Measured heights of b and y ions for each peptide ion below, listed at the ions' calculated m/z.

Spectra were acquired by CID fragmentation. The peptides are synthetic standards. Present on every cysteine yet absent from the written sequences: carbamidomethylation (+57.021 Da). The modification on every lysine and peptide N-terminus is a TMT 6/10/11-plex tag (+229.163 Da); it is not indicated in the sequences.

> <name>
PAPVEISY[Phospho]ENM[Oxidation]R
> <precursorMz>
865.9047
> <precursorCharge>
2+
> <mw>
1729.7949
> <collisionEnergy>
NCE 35
   Ion m/z   height %      label
--------------------------------
    322.15          4         y2
    327.22          3         b1
    398.26        100         b2
    436.20         14         y3
    495.31          3         b3
    565.24          4         y4
    569.22          1       y8²⁺
    594.38         35         b4
    667.28          3      y10²⁺
    702.80          1      y11²⁺
    723.42         62         b5
    808.27         32         y5
    836.51         48         b6
    895.30         18         y6
    923.54         13         b7
   1008.39         30         y7
   1137.43         13         y8
   1166.57          9         b8
   1236.50          8         y9
   1295.61         31         b9
   1333.55         87        y10
   1404.59          7        y11
   1409.66         17        b10
   1556.69         14        b11
$$$$

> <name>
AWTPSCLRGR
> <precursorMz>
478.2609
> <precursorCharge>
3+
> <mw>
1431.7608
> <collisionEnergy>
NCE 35
   Ion m/z   height %      label
--------------------------------
    175.12          8         y1
    232.14         12         y2
    251.17         11       y4²⁺
    301.21         25         b1
    331.18          8       y5²⁺
    374.70          2       y6²⁺
    388.24          4         y3
    423.22         38       y7²⁺
    487.29         32         b2
    501.33          5         y4
    566.79         38       y9²⁺
    588.33        100         b3
    601.32         25       b8²⁺
    629.83         33       b9²⁺
    661.36          5         y5
    748.39          3         y6
    772.42          8         b5
    845.44          7         y7
    932.45          4         b6
   1045.53          1         b7
$$$$

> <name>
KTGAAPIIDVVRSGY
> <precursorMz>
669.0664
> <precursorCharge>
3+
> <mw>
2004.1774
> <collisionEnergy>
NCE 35
   Ion m/z   height %      label
--------------------------------
    239.10          2         y2
    294.22          6       b1²⁺
    326.13          2         y3
    344.74          7       b2²⁺
    373.25         35       b3²⁺
    408.77         99       b4²⁺
    444.29        100       b5²⁺
    482.24          7         y4
    492.82         40       b6²⁺
    511.29          1       y9²⁺
    549.36         67       b7²⁺
    559.81          8      y10²⁺
    581.30         16         y5
    587.43         10         b1
    595.33          3      y11²⁺
    605.90         48       b8²⁺
    630.85          2      y12²⁺
    659.36          3      y13²⁺
    680.37         92         y6
    688.48          2         b2
    712.95         33      b10²⁺
    745.50          5         b3
    762.48         15      b11²⁺
    795.40         46         y7
    816.53         23         b4
    840.53          8      b12²⁺
    887.57         64         b5
    908.48         52         y8
    912.56          3      b14²⁺
   1021.57         12         y9
   1097.71          4         b7
   1118.62         59        y10
   1189.66          8        y11
   1260.69          2        y12
   1317.72          3        y13
   1418.76          4        y14
$$$$

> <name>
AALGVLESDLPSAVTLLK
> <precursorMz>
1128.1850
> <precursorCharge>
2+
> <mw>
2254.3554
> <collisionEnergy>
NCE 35
   Ion m/z   height %      label
--------------------------------
    372.24          8         b2
    376.28         16         y1
    485.33         19         b3
    489.36          6         y2
    542.35         17         b4
    602.44         10         y3
    641.42         29         b5
    703.49         30         y4
    754.50         30         b6
    802.56         15         y5
    857.51          5      y14²⁺
    873.60          5         y6
    883.55         45         b7
    942.57          4      y16²⁺
    960.63          6         y7
    970.58         19         b8
    978.08          3      y17²⁺
   1057.68         98         y8
   1085.60        100         b9
   1170.77         62         y9
   1198.69         75        b10
   1285.79         23        y10
   1295.74          2        b11
   1372.82         33        y11
   1382.77          2        b12
   1453.81          5        b13
   1501.87         22        y12
   1552.88         16        b14
   1614.95         33        y13
   1653.93          6        b15
   1767.01          4        b16
   1771.04         19        y15
   1880.09         13        b17
   1884.13          6        y16
   1955.16          8        y17
$$$$

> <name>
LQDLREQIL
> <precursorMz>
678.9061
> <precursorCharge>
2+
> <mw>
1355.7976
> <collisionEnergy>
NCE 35
   Ion m/z   height %      label
--------------------------------
    343.25          4         b1
    373.24          2         y3
    428.27          2       b5²⁺
    471.31          7         b2
    492.79          7       b6²⁺
    556.82         20       b7²⁺
    586.34        100         b3
    613.36         20       b8²⁺
    658.39          7         y5
    699.42          4         b4
    771.47        100         y6
    886.50          2         y7
   1014.56          4         y8
$$$$

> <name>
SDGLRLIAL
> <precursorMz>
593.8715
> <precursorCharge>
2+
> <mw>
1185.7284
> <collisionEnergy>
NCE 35
   Ion m/z   height %      label
--------------------------------
    203.14          3         y2
    316.22          1         y3
    317.20          7         b1
    379.72         39       b5²⁺
    432.23         93         b2
    435.77         17       y8²⁺
    489.25          7         b3
    492.81         50       b7²⁺
    528.32         61       b8²⁺
    602.33          8         b4
    698.49          3         y6
    755.51        100         y7
    758.44          3         b5
    870.54          9         y8
    871.52          5         b6
    984.60          3         b7
$$$$

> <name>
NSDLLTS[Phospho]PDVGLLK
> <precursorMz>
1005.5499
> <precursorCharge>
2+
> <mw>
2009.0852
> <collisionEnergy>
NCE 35
   Ion m/z   height %      label
--------------------------------
    344.21          2         b1
    376.28         17         y1
    431.25          3         b2
    489.36          8         y2
    546.27         30         b3
    602.44          3         y3
    659.47         38         y4
    732.92          7      y11²⁺
    758.53         48         y5
    772.44         28         b5
    790.43          2      y12²⁺
    833.95          6      y13²⁺
    873.56         29         y6
    970.61        100         y7
   1040.49          3         b7
   1137.54          8         b8
   1238.66          6         y9
   1252.57         18         b9
   1351.74         10        y10
   1408.66          1        b11
   1464.83         11        y11
   1521.74          2        b12
   1579.85          1        y12
   1634.82          7        b13
   1666.89          2        y13
$$$$